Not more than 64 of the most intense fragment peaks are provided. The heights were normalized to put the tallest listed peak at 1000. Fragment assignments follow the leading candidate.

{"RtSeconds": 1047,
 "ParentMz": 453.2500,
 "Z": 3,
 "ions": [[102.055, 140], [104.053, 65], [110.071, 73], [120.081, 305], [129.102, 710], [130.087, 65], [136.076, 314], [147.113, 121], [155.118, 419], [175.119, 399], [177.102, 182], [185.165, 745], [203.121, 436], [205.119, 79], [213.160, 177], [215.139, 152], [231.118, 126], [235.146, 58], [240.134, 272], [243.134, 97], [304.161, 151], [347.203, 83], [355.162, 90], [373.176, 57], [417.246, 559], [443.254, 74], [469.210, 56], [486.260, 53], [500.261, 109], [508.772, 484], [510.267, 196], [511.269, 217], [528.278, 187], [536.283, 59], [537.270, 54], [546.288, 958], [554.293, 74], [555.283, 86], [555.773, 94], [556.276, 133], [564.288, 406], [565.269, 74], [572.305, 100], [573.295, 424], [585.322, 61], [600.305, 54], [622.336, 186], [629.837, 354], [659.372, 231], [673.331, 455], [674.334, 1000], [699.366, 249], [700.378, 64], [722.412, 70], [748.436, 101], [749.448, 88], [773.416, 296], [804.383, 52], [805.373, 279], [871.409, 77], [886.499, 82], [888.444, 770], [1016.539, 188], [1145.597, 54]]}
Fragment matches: 102.055 is E immonium, 175.119 is y1, 185.165 is a2, 213.160 is b2, 215.139 is IE-CO internal, 243.134 is IE internal, 304.161 is y2, 417.246 is y3, 486.260 is IEKD internal, 500.261 is y8-NH3++, 508.772 is y8++, 528.278 is y4-H2O, 546.288 is y4, 564.288 is y9-H2O++, 573.295 is y9++, 585.322 is b5, 629.837 is y10++, 659.372 is y5, 699.366 is b6, 773.416 is y6, 871.409 is y7-NH3, 888.444 is y7, 1016.539 is y8
Likeliest peptide: VIEKDNIELER
Reliability: 0.99
Calculated monoisotopic mass: 1356.7249 Da; Precursor error: +2.4 ppm; Share of listed intensity explained: 50%; Bonds covered: 10 of 10; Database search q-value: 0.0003; Protein: Elongation factor Ts (tsf, F0RC27); Observed mass: 1356.728 Da; Termini: one end was not made by the enzyme; Order not fixed by the main ion series: none

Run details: Species in the dataset: Cellulophaga lytica and Pseudosulfitobacter pseudonitzschiae. The sample: material: cells from agar colonies; medium: RMAR agar (1.2% agar). The proteins underwent trypsin digestion. Note that the data were acquired on Orbitrap Exploris 480 with HCD fragmentation.